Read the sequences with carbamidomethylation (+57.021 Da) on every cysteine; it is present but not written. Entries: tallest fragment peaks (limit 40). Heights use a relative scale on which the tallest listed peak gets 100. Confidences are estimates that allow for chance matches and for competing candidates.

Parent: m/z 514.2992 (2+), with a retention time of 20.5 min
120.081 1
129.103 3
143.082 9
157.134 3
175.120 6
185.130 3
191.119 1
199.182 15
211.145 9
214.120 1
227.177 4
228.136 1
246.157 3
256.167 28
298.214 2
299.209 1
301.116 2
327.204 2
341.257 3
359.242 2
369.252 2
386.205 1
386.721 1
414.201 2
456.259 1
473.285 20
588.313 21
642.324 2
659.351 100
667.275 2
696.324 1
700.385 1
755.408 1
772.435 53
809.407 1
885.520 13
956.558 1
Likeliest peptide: AALIADNIAR (prob. 99%)
Precursor error: +1.6 ppm
Source protein: Pyruvate, phosphate dikinase (ppsA, Q1Q177)
Protein's organism: Kuenenia stuttgartiensis
Precursor neutral mass: 1026.584 Da
Order not shown by the fragments: none
Fragment annotation: 175.120 = y1 +R, 246.157 = y2 +A, 359.242 = y3 +I, 473.285 = y4 +N, 588.313 = y5 +D, 659.351 = y6 +A, 772.435 = y7 +I, 386.721 = y7 2+, 885.520 = y8 +L, 956.558 = y9 +A, 143.082 = b2 +AA, 256.167 = b3 +L, 369.252 = b4 +I, 456.259 = y4-NH3, 642.324 = y6-NH3, 755.408 = y7-NH3, 341.257 = a4, 157.134 = internal AL-CO, 185.130 = internal AL, 199.182 = internal LI-CO, 227.177 = internal LI, 228.136 = internal NI, 298.214 = internal ALI, 301.116 = internal ADN, 414.201 = internal IADN

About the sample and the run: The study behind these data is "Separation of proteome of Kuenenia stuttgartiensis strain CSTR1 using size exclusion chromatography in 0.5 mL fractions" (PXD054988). Sample from Candidatus Kuenenia stuttgartensis. Protease: trypsin. The fragmentation method was HCD, and the measurements were made on Orbitrap Fusion.